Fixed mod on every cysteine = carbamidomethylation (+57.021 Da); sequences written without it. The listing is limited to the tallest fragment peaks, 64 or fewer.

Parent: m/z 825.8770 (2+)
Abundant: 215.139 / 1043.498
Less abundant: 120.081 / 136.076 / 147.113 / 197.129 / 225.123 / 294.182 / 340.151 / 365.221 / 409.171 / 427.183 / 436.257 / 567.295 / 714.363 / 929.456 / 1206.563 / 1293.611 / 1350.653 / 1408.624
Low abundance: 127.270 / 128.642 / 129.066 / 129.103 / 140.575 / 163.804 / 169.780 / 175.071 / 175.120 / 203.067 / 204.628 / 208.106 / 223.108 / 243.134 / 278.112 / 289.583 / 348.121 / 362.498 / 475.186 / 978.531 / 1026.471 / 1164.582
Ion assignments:
- 120.08: imm(F)
- 129.10: y1-H2O
- 136.08: imm(Y)
- 147.11: y1
- 175.07: DS-CO internal
- 203.07: DS internal
- 215.14: a2
- 225.12: b2-H2O
- 243.13: b2
- 278.11: YN internal
- 294.18: y2
- 340.15: b3-H2O
- 365.22: y3
- 427.18: b4-H2O
- 436.26: y4
- 567.30: y5
- 714.36: y6
- 929.46: y8
- 1026.47: y9-NH3
- 1043.50: y9
- 1206.56: y10
- 1408.62: y12
Candidate: EIDSYNSQFMAAFK
Conf.: 99%
Mods: none; Elemental formula: C74H107N17O24S; Monoisotopic mass: 1649.7396 Da; Mass error: -0.1 ppm; Bond coverage: 10 of 13; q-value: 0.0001; Source protein: Late secretory pathway protein AVL9 homolog (LOC113501492, A0A7E5WE76); Residues: 472-485; Taxon: Trichoplusia ni; Order not shown by the fragments: E1-I2, D3-S4, S7-Q8

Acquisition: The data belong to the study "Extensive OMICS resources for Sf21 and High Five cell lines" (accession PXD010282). Species listed for the study: Spodoptera frugiperda and Trichoplusia ni. The protease here was trypsin. These are deconvoluted peaks, so an ion of higher charge, the precursor included, can appear at its 1+ m/z.